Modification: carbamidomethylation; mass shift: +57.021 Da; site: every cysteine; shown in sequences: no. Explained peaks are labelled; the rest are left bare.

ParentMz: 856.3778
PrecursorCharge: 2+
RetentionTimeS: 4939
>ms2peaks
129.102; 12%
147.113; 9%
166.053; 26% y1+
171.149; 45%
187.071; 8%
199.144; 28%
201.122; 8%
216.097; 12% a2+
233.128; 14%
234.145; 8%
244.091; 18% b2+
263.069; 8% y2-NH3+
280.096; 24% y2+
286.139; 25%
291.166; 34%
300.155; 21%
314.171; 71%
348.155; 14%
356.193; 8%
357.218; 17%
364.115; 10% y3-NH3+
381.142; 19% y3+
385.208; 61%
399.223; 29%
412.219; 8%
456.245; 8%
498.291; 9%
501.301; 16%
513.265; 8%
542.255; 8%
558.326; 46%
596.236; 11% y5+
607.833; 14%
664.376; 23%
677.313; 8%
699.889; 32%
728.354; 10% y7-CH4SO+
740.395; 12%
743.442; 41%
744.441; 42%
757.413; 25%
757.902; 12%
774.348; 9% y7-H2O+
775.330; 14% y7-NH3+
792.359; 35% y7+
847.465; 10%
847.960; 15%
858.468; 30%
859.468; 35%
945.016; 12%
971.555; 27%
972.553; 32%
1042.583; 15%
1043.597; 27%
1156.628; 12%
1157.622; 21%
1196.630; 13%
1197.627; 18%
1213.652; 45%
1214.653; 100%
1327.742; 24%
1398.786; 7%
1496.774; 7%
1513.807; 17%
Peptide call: ENPYSSLEPVSQTNM[Oxidation]
Certainty: 0.90
Calculated monoisotopic mass: 1710.7407 Da | Cleavages seen: 6 of 14 | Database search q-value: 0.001 | Stretches of unproven order: E1-N2, P3-E8, P9-V10, S11-Q12

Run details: Sample organism: Mus musculus. Experimental condition: genotype: wild type; material: intestine; extract: integral membrane fraction (carbonate-extracted); time: adult. The digesting enzyme was trypsin.